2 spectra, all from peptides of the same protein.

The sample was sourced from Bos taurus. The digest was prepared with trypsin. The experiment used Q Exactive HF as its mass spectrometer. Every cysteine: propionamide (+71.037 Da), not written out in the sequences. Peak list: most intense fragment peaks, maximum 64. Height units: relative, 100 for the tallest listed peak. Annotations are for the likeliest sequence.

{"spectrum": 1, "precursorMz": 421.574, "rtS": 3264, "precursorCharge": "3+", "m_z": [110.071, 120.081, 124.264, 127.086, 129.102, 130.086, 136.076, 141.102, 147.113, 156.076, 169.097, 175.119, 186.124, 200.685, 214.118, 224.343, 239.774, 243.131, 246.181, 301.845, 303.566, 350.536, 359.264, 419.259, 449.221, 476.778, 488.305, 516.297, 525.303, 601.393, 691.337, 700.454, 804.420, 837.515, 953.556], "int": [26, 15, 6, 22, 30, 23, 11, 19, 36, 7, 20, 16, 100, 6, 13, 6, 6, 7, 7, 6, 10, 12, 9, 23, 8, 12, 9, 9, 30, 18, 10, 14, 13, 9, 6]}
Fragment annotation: 147.113 y1+ +K; 246.181 y2+ +V; 359.264 y3+ +L; 488.305 y4+ +Q[+0.9840]; 601.393 y5+ +L; 700.454 y6+ +V; 837.515 y7+ +H; 419.259 y7++; 476.778 y8++ +D; 525.303 y9++ +P; 350.536 y9+++; 214.118 b2+ +NV; 129.102 y1-H2O+; 130.086 y1-NH3+; 516.297 y9-H2O++; 186.124 a2+; 243.131 int(LQ[+0.9840]); 691.337 int(PDHVLQ[+0.9840]); 110.071 Imm-H
First choice: NVPDHVLQ[+0.9840]LVK
ID confidence: 99%

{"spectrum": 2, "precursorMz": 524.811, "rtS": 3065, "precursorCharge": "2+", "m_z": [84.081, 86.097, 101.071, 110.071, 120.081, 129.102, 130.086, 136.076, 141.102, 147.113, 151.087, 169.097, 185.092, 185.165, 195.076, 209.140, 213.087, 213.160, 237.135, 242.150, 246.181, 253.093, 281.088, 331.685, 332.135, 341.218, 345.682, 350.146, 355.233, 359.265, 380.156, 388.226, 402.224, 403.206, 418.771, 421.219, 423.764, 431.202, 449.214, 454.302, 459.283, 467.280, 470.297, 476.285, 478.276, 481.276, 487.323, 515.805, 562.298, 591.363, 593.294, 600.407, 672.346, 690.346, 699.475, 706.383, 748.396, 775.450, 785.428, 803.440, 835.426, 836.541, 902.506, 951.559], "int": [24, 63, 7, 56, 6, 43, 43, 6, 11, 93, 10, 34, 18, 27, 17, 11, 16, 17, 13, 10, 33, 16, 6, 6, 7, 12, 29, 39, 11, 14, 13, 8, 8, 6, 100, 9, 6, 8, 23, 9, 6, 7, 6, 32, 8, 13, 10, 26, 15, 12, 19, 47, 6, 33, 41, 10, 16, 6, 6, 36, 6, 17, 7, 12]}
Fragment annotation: 147.113 y1+ +K; 246.181 y2+ +V; 359.265 y3+ +L; 487.323 y4+ +Q; 600.407 y5+ +L; 699.475 y6+ +V; 836.541 y7+ +H; 418.771 y7++; 951.559 y8+ +D; 476.285 y8++; 213.087 b2+ +PD; 350.146 b3+ +H; 449.214 b4+ +V; 562.298 b5+ +L; 345.682 b6++ +Q; 803.440 b7+ +L; 402.224 b7++; 902.506 b8+ +V; 129.102 y1-H2O+; 130.086 y1-NH3+; 470.297 y4-NH3+; 467.280 y8-H2O++; 195.076 b2-H2O+; 332.135 b3-H2O+; 431.202 b4-H2O+; 672.346 b6-H2O+; 785.428 b7-H2O+; 185.092 a2+; 421.219 a4+; 775.450 a7+; 515.805 precursor-H2O++; 185.165 int(VL-CO); 209.140 int(HV-CO); 213.160 int(VL); 237.135 int(HV); 242.150 int(LQ); 253.093 int(DH); 341.218 int(VLQ); 355.233 int(LQL); 454.302 int(VLQL); 478.276 int(HVLQ); 84.081 Imm-K-NH3; 86.097 Imm-L/I; 101.071 Imm-Q; 110.071 Imm-H
First choice: PDHVLQLVK
ID confidence: 99%

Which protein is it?
Dipeptidase 1 (DPEP1, Q3SZM7).

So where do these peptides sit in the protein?
NVPDHVLQLVK (247-257), PDHVLQLVK (249-257).

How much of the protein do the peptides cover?
Residues covered: 11; residues in the protein: 410; coverage: 3%.